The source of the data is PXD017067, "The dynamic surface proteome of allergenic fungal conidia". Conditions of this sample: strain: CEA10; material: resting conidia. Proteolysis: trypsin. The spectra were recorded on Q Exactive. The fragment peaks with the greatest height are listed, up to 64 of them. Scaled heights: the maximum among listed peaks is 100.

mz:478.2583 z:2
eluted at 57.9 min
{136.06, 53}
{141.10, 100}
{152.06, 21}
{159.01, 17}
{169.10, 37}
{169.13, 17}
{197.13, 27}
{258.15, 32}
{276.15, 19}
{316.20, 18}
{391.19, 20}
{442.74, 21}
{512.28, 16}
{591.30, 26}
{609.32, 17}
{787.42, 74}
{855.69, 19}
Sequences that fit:
1. APPVTVDEK - confident, 99%
Modified residues: none
Molecular formula: C42H70N10O15
Calculated monoisotopic mass: 954.5022 Da
Precursor mass error: -0.2 ppm
Matched intensity: 73%
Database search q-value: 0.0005
Source protein: Telomere and ribosome associated protein Stm1, putative (AFUA_3G10920, Q4WXW4)
Precursor neutral mass: 954.502 Da
Peptide ends: one end was not made by the enzyme
Labelled peaks:
141.10 a2
169.10 b2
169.13 int. PV-CO
197.13 int. PV
258.15 y2-H2O
276.15 y2
391.19 y3
442.74 y8^2
591.30 y5
609.32 int. PPVTVD
787.42 y7